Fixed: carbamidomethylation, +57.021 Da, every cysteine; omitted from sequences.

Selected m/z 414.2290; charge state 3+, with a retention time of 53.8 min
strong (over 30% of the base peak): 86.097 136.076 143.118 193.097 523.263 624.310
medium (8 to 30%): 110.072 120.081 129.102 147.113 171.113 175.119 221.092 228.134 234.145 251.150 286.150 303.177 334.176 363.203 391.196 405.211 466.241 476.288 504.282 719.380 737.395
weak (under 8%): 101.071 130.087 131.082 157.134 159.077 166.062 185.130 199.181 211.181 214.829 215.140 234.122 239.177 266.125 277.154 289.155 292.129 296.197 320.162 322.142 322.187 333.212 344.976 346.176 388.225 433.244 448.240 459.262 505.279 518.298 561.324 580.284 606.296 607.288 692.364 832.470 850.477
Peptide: AVGYLITGYQR
Reliability: firm
Also possible: none close
PTMs: none | Chemical formula: C57H89N15O16 | Calculated monoisotopic mass: 1239.6612 Da | Intensity explained: 79% | Backbone bonds with an ion: 9 of 10 | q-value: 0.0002 | Protein: Pregnancy zone protein (PZP, P20742) | Location: 1010-1020 | Organism: Homo sapiens | Observed mass: 1239.665 Da | Stretches of unproven order: A1-V2
Fragment matches:
86.097	immonium L/I
101.071	immonium Q
131.082	internal-TG-CO
136.076	immonium Y
143.118	a2+
159.077	internal-TG
171.113	b2+
175.119	y1+
193.097	internal-GY-CO
215.140	internal-IT
221.092	internal-GY
228.134	b3+
277.154	internal-YL
286.150	y2-NH3+
292.129	internal-YQ
303.177	y2+
320.162	internal-VGY
322.142	internal-TGY
334.176	internal-GYL
363.203	a4+
391.196	b4+
433.244	internal-VGYL
466.241	y3+
476.288	a5+
504.282	b5+
523.263	y4+
606.296	y5-H2O+
607.288	y5-NH3+
624.310	y5+
719.380	y6-H2O+
737.395	y6+
832.470	y7-H2O+
850.477	y7+

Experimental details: The sample is from Homo sapiens. Recorded for this sample: material: depleted plasma; time: baseline; treatment: none (pre-treatment); clinical group: axial spondyloarthritis, responder. The peptides come from proteins digested with trypsin. Data were collected on Q Exactive HF.